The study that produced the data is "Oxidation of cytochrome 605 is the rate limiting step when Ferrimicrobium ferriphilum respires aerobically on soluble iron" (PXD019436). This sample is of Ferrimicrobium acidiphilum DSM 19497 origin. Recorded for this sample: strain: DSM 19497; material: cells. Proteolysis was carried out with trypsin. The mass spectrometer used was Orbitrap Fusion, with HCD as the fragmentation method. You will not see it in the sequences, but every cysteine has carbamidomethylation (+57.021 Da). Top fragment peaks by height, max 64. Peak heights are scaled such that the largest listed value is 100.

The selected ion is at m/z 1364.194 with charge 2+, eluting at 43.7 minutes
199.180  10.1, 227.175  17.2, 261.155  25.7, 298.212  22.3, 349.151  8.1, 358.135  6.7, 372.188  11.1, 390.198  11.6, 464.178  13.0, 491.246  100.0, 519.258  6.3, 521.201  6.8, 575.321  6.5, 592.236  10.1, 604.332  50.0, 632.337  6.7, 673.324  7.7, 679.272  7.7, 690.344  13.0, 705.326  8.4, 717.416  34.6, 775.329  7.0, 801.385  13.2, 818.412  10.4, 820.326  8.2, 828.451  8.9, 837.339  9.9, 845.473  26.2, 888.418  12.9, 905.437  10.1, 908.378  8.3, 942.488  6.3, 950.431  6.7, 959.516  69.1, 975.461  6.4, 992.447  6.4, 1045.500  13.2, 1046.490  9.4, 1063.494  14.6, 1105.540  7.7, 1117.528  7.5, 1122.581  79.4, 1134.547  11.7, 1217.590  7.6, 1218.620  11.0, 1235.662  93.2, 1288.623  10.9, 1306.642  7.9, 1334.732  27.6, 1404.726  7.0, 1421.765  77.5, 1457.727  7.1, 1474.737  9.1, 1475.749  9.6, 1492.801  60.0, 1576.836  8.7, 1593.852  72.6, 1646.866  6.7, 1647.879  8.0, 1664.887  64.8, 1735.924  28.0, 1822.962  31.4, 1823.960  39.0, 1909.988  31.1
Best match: LIAYNDQSSAATASVLYNQLITQ(+0.98)NK
ID confidence: probable, 95%
PTMs: deamidation on Q23 | Chemical formula: C119H191N31O42 | Share of listed intensity explained: 89% | Bonds covered: 21 of 24 | Protein match: Leucine-specific-binding protein (livK, A0A0D8FQH3) | Position in protein: 92-116 | Precursor neutral mass: 2726.373 Da
What each peak is:
199.180  10.1 a2, 227.175  17.2 b2, 261.155  25.7 y2, 298.212  22.3 b3, 349.151  8.1 internal AYN, 358.135  6.7 internal NDQ, 372.188  11.1 y3-18, 390.198  11.6 y3, 464.178  13.0 internal AYND, 491.246  100.0 y4, 519.258  6.3 internal LYNQ, 521.201  6.8 internal YNDQ, 575.321  6.5 b5, 592.236  10.1 none, 604.332  50.0 y5, 632.337  6.7 none, 673.324  7.7 b6-17, 679.272  7.7 none, 690.344  13.0 b6, 705.326  8.4 none, 717.416  34.6 y6, 775.329  7.0 none, 801.385  13.2 b7-17, 818.412  10.4 b7, 820.326  8.2 none, 828.451  8.9 y7-17, 837.339  9.9 none, 845.473  26.2 y7, 888.418  12.9 b8-17, 905.437  10.1 b8, 908.378  8.3 none, 942.488  6.3 y8-17, 950.431  6.7 none, 959.516  69.1 y8, 975.461  6.4 none, 992.447  6.4 none, 1045.500  13.2 b10-18, 1046.490  9.4 b10-17, 1063.494  14.6 none, 1105.540  7.7 none, 1117.528  7.5 b11-17, 1122.581  79.4 y9, 1134.547  11.7 b11, 1217.590  7.6 b12-18, 1218.620  11.0 none, 1235.662  93.2 y10, 1288.623  10.9 b13-18, 1306.642  7.9 b13, 1334.732  27.6 y11, 1404.726  7.0 y12-17, 1421.765  77.5 y12, 1457.727  7.1 none, 1474.737  9.1 none, 1475.749  9.6 none, 1492.801  60.0 y13, 1576.836  8.7 y14-17, 1593.852  72.6 y14, 1646.866  6.7 y15-18, 1647.879  8.0 y15-18 iso1, 1664.887  64.8 y15, 1735.924  28.0 y16, 1822.962  31.4 y17, 1823.960  39.0 y17 iso1, 1909.988  31.1 y18